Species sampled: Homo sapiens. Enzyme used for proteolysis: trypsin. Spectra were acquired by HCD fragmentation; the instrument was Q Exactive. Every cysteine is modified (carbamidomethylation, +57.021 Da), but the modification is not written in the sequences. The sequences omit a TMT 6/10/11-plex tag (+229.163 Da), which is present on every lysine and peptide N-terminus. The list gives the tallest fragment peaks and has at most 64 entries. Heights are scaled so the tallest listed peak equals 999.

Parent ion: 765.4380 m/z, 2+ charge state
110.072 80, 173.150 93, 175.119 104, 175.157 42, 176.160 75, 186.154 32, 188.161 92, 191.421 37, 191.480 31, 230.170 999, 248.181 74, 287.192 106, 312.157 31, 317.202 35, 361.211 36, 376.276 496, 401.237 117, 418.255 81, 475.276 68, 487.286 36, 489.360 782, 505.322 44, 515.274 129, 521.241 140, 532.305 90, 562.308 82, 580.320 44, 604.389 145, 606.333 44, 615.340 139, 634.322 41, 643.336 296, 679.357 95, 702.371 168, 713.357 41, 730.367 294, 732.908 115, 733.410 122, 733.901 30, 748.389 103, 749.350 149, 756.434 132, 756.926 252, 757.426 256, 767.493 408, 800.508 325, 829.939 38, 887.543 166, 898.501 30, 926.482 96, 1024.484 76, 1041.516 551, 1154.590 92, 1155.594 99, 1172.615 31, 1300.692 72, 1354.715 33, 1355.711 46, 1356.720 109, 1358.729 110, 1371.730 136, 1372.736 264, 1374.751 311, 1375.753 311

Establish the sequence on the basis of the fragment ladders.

The precursor is at m/z 765.4380, its charge is 2+, and its neutral mass is 1528.861 Da.

y series, read from the C-terminus, beginning at water plus a proton (19.018):
y1 376.276: +357.258 = K(+229.16)
y2 489.360: +113.084 = L/I
y3 604.389: +115.029 = D
y5 800.508: +196.119 = possibly P + V
y6 887.543: +87.035 = S
Between the last y ion and the whole peptide (MH+): 642.33 = a stretch that the mass alone does not identify

From a start of one proton (1.007), the b ions read from the N-terminal end:
b1 287.192: +286.185 = G with the terminal +229.16
b2 401.237: +114.045 = N
b3 515.274: +114.037 = N
b4 643.336: +128.062 = Q
b5 730.367: +87.031 = S
b7 926.482: +196.115 = possibly P + V
b8 1041.516: +115.034 = D
b9 1154.590: +113.074 = L/I
From the last b ion up to MH+ less water: 357.27 = K(+229.16)

Partial sequence: GNNQS[196.115]DLK. Any L could be I.

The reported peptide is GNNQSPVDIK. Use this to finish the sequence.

196.115 Da is PV, whose residues add up to 196.121.
Whole peptide: calculated 1528.862 Da, measured 1528.861.

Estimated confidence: 99%
Explained peaks: 230.170 (whole tag); 287.192 (b1); 312.157 (int(PVD)); 376.276 (y1); 401.237 (b2); 487.286 (a3); 489.360 (y2); 515.274 (b3); 604.389 (y3); 615.340 (a4); 643.336 (b4); 702.371 (a5); 730.367 (b5); 756.434 (prec-H2O++); 756.926 (prec-NH3++); 757.426 (prec-NH3++ M+1); 800.508 (y5); 887.543 (y6); 898.501 (a7); 926.482 (b7); 1024.484 (b8-NH3); 1041.516 (b8); 1154.590 (b9); 1155.594 (b9 M+1)